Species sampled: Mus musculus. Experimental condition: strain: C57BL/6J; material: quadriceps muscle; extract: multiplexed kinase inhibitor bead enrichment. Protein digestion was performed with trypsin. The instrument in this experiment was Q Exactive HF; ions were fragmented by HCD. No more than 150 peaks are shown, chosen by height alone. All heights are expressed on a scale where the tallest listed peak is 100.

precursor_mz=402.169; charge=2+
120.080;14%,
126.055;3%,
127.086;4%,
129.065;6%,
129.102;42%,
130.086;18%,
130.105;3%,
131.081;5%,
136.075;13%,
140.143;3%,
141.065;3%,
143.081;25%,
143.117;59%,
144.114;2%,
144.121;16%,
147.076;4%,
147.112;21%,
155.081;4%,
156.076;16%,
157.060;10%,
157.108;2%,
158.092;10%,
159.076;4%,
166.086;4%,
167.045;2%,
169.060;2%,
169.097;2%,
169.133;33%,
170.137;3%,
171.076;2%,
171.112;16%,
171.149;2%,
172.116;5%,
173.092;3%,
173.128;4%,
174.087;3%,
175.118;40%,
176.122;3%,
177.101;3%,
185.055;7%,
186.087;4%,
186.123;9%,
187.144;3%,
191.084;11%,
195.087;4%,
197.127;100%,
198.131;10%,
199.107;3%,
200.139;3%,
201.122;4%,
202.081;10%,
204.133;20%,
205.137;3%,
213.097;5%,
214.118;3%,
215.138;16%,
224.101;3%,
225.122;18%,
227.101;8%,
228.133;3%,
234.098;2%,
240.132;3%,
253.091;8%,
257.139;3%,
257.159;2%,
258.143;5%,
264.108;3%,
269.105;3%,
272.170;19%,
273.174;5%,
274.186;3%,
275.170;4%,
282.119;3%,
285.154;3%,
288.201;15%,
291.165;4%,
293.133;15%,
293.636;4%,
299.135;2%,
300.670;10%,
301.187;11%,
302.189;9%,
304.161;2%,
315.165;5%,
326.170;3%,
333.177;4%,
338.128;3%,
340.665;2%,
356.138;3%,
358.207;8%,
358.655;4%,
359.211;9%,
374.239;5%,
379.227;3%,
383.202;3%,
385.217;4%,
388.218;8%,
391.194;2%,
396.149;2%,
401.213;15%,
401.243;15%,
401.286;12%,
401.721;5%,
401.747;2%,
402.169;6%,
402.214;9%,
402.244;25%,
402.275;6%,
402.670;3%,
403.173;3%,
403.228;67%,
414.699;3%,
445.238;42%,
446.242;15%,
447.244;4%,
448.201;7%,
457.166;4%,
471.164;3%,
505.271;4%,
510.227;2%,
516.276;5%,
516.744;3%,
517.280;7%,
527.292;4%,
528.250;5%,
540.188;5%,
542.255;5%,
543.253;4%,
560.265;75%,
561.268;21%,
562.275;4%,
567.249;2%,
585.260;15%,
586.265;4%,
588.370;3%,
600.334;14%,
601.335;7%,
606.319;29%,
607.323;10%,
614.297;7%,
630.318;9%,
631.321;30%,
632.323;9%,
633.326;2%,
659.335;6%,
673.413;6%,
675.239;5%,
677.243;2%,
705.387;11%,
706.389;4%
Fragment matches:
y1: 147.11
y2: 204.13
y3: 333.18
y4: 448.20
y5: 585.26
y5^2+: 293.13
y6^2+: 358.66
b3: 356.14
b4: 471.16
y1-18: 129.10
y1-17: 130.09
y2-18: 186.12
y3-18: 315.17
y5-18: 567.25
b3-18: 338.13
a2: 191.08
precursor^2+: 402.17
y1-18 iso1: 130.11
y2 iso1: 205.14
y5^2+ iso1: 293.64
y5 iso1: 586.27
Top candidate: SMHDEGK, strong
PTMs: none; Bonds covered: 6 of 6; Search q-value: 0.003; Protein's organism: Mus musculus; Residues whose order the peaks leave open: none